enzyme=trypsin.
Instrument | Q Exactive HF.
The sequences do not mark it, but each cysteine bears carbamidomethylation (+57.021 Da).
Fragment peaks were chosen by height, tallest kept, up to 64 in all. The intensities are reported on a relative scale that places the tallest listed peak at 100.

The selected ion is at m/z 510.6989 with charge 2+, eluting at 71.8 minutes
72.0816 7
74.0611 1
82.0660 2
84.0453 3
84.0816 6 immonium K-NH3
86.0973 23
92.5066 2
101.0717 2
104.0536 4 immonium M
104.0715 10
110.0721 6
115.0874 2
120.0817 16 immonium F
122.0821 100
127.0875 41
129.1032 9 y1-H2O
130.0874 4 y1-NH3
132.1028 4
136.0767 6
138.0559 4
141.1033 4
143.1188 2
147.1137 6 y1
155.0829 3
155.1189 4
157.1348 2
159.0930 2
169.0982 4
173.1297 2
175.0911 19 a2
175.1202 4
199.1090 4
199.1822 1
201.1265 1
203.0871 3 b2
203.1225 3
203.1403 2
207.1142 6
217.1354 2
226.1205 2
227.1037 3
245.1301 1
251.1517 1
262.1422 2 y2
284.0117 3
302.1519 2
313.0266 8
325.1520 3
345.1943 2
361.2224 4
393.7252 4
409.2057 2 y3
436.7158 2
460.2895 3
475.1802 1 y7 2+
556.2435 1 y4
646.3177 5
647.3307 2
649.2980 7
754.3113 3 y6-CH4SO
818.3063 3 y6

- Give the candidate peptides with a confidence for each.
  AMDM[Oxidation]M[Oxidation]FDK - near certain, 99%

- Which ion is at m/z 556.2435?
  At m/z 556.2435 the ion is y4, which denotes the last 4 residues (MFDK), charge 1+.

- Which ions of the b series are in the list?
  b2.

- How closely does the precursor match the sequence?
  We calculate m/z 510.6954, so the error is +6.9 ppm.